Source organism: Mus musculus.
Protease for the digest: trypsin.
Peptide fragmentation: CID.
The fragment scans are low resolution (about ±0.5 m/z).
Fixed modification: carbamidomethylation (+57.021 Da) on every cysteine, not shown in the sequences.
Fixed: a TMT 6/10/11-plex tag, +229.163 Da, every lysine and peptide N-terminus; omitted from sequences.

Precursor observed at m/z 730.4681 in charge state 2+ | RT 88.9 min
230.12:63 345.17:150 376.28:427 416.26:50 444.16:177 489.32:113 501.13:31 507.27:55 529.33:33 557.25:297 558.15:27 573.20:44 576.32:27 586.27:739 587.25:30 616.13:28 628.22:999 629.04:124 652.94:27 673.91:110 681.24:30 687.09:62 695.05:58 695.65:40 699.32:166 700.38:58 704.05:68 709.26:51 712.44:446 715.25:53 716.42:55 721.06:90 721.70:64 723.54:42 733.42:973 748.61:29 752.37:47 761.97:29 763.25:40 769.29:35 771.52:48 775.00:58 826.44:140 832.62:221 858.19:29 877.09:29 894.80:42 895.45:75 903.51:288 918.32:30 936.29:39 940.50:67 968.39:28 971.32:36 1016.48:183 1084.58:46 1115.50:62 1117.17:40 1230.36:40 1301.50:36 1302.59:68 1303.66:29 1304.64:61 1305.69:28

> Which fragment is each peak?
345.17 → b1
376.28 → y1
416.26 → a2
444.16 → b2
489.32 → y2
529.33 → a3
557.25 → b3
558.15 → b3 iso1
628.22 → b4
629.04 → b4 iso1
699.32 → a5
716.42 → y4-NH3
721.06 → parent-H2O²⁺
733.42 → y4
832.62 → y5
903.51 → y6
1016.48 → y7
1084.58 → b8

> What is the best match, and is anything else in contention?
DVIAVPFLK [0.99]

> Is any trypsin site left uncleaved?
Zero missed sites.

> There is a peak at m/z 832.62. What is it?
The peak at m/z 832.62 is y5: the last 5 residues (VPFLK), charge 1+.

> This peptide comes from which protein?
SANT and BTB domain regulator of class switch recombination (Sanbr, Q68FF0), residues 492 to 500.

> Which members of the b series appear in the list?
b1, b2, b3, b4 and b8.